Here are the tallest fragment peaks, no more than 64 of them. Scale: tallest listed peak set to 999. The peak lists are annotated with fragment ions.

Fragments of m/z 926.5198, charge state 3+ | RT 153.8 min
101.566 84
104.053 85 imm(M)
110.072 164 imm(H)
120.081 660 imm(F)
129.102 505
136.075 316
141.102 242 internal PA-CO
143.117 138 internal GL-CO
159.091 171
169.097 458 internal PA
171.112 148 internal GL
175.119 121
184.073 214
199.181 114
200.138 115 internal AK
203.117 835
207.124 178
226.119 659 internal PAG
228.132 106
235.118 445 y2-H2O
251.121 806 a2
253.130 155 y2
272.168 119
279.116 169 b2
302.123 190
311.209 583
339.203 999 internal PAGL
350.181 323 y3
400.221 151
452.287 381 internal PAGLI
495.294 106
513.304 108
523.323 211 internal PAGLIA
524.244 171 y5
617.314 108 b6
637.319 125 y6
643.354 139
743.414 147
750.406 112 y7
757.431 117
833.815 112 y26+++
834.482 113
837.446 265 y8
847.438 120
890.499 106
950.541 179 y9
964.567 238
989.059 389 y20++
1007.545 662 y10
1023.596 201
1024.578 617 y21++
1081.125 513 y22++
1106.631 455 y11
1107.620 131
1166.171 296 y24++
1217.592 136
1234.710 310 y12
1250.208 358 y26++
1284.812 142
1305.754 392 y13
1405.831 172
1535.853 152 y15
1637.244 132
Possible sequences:
- FMPAGLIAGASLLMVAKVGISLLSSPHP | 99%
Molecular formula: C128H213N31O33S2; Calculated monoisotopic mass: 2776.5384 Da; Matched intensity: 66%; Precursor neutral mass: 2776.538 Da

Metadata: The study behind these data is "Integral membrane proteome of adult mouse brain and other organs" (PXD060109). Source species: Mus musculus. Recorded for this sample: genotype: wild type; material: heart; extract: integral membrane fraction (carbonate-extracted); time: adult. Protease for the digest: trypsin.